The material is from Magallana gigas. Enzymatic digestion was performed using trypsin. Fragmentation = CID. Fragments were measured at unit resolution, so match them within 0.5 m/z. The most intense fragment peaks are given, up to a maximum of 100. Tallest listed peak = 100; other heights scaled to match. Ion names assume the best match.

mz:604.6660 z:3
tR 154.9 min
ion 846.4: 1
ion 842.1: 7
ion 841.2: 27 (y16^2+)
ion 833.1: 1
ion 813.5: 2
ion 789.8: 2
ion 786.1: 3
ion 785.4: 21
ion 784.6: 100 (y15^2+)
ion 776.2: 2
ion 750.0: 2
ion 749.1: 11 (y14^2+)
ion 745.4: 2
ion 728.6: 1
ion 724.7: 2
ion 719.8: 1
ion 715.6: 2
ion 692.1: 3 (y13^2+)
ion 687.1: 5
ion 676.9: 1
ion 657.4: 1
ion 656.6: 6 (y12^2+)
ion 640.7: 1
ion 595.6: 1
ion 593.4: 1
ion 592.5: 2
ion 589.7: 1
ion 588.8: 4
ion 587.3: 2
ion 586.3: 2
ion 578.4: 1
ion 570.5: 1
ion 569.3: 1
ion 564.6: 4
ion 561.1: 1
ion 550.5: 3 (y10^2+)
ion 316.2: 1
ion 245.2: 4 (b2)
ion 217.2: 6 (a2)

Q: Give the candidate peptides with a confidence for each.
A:
#1 MLANALVGAILC[Carbamidomethyl]HSLTK | 99%

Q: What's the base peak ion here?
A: The annotation at m/z 784.6 is y15^2+, which stands for the last 15 residues (ANALVGAILCHSLTK), charge 2+.

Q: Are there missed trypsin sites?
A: None were missed.